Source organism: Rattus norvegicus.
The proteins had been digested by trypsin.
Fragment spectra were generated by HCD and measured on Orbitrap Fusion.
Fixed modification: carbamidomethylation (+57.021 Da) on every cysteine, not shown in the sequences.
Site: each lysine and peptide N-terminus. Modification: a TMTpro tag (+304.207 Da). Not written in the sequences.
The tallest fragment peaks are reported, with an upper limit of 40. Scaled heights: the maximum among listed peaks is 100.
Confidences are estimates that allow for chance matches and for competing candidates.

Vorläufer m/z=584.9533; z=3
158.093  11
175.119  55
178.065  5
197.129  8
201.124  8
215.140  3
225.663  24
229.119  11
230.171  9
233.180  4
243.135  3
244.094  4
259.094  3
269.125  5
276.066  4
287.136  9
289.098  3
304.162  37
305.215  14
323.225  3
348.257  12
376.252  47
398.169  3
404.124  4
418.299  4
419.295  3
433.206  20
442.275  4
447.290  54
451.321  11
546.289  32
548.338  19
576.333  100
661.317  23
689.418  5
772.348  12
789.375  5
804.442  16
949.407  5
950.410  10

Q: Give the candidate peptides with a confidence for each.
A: AAEIDCQDIEER, 99%

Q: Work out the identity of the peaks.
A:
175.119,y1
304.162,y2
433.206,y3
546.289,y4
661.317,y5
789.375,y6
949.407,y7
376.252,b1
447.290,b2
576.333,b3
689.418,b4
804.442,b5
158.093,y1-NH3
287.136,y2-NH3
772.348,y6-NH3
348.257,a1
419.295,a2
548.338,a3
201.124,internal-ID-CO
215.140,internal-EI-CO
229.119,internal-ID
243.135,internal-EI
244.094,internal-QD
259.094,internal-EE
276.066,internal-DC
289.098,internal-CQ
404.124,internal-DCQ
305.215,whole tag

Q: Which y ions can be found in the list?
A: y1, y2, y3, y4, y5, y6 and y7.

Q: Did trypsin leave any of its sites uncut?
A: The peptide contains none.

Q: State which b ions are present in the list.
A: b1, b2, b3, b4 and b5.